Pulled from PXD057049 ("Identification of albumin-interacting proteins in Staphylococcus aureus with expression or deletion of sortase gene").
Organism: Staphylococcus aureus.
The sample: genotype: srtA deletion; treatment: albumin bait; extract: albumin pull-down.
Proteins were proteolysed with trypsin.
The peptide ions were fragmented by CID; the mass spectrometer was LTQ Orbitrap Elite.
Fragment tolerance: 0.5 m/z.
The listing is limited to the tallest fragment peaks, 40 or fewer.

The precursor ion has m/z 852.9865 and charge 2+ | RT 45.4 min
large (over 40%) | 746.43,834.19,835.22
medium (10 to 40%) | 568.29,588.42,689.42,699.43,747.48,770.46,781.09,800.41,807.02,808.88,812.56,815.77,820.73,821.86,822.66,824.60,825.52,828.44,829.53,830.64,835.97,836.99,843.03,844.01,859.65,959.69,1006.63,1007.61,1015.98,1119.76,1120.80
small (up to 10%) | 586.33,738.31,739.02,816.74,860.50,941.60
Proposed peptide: LSGQTVLFLGTGAIATR (prob. 90%)
Modified residues: none
Elemental formula: C76H129N21O23
Precursor mass error: +0.8 ppm
Bonds covered: 6 of 16
Order not shown by the fragments: L1-V6, G12-R17
Interpreted peaks: 568.29 = b6-H2O; 586.33 = b6; 588.42 = y6; 689.42 = y7; 699.43 = b7; 746.43 = y8; 747.48 = y8 isotope; 828.44 = b8-H2O; 859.65 = y9; 860.50 = y9 isotope; 941.60 = b9-H2O; 959.69 = b9; 1006.63 = y10; 1007.61 = y10 isotope; 1119.76 = y11; 1120.80 = y11 isotope